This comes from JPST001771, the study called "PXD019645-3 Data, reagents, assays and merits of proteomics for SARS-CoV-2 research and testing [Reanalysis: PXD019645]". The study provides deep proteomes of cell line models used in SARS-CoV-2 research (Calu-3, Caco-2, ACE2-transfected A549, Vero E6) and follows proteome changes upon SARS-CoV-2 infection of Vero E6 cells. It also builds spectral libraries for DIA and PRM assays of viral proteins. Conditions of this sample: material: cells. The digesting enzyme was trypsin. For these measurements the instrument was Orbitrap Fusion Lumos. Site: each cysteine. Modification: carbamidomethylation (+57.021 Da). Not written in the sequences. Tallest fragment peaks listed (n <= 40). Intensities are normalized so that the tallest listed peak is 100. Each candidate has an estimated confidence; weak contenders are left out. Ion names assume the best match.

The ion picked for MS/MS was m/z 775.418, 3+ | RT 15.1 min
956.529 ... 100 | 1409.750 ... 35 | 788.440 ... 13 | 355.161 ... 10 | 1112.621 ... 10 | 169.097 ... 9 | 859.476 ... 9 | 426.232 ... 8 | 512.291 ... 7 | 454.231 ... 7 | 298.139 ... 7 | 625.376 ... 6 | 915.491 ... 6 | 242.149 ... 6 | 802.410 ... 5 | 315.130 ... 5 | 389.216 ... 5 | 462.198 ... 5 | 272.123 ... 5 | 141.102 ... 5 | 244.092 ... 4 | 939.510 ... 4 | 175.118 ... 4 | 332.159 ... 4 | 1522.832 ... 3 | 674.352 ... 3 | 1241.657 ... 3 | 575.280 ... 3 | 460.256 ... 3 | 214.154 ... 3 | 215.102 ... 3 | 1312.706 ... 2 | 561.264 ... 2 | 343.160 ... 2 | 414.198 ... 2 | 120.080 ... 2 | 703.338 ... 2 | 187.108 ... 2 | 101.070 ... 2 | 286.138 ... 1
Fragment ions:
101.070,Imm-Q
120.080,Imm-F
141.102,internal PA-CO
169.097,internal PA
175.118,y1
187.108,a2
214.154,internal LQ-CO
215.102,b2
242.149,internal LQ
244.092,internal DGA
272.123,b3
286.138,internal EGV
298.139,internal PAE
315.130,internal DGAA
332.159,internal PAY
343.160,b4
355.161,internal PAEG
389.216,internal FLQ
414.198,b5
454.231,internal PAEGV
460.256,internal AFLQ
512.291,y4
561.264,b6
625.376,y5
674.352,b7
788.440,y6
802.410,b8
859.476,y7
915.491,b9
939.510,y8-NH3
956.529,y8
1112.621,y10
1241.657,y11
1312.706,y12
1409.750,y13
1522.832,y14
Best match: VDGAAFLQIPAEGVPAYISLHR (high, 99%)
PTMs: none; Matched intensity: 95%; Bond coverage: 17 of 21; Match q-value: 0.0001; Observed mass: 2323.232 Da; Stretches of unproven order: V1-D2, G13-V14, S19-H21